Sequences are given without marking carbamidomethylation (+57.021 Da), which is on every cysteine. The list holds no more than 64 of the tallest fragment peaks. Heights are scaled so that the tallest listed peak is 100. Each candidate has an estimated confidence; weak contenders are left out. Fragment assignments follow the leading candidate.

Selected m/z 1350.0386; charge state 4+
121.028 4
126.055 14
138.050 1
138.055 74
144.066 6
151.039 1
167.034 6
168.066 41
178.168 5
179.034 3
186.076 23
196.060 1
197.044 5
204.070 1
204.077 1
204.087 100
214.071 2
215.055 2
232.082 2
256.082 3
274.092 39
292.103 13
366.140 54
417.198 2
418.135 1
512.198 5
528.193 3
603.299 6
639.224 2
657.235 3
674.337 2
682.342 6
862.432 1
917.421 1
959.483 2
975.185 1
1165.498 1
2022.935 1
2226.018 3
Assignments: 138.055 [ox HexNAc fragment], 144.066 [ox HexNAc fragment], 168.066 [ox HexNAc-2H2O], 186.076 [ox HexNAc-H2O], 204.087 [ox HexNAc], 274.092 [ox NeuAc-H2O], 292.103 [ox NeuAc], 366.140 [ox HexHexNAc], 512.198 [ox HexHexNAcFuc], 528.193 [ox Hex2HexNAc], 603.299 [y5], 657.235 [ox HexHexNAcNeuAc], 674.337 [y6], 917.421 [y8], 959.483 [b9], 1165.498 [y10], 2022.935 [Y0], 2226.018 [Y1]
Rank 1: AVISMLN(HexNAc6Hex7Fuc1NeuAc3)ETM(ox)NEAPEETK selected as M+2 90%
Mods: an N-glycan of composition HexNAc6Hex7Fuc1NeuAc3 on N7 and oxidation on M10 | Molecular formula: C212H348N30O126S2 | Calculated monoisotopic mass: 5394.1187 Da | Share of listed intensity explained: 86% | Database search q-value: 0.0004 | Residues whose order the peaks leave open: A1-E8, N11-E12, P14-K18

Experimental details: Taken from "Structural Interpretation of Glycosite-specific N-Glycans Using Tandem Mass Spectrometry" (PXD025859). Conditions of this sample: organism: Mus musculus; material: brain; treatment: untreated; extract: C18 desalting, MAX then HILIC glycopeptide enrichment. Digestion was done with trypsin. Mass spectrometer Orbitrap Fusion Lumos, fragmentation HCD.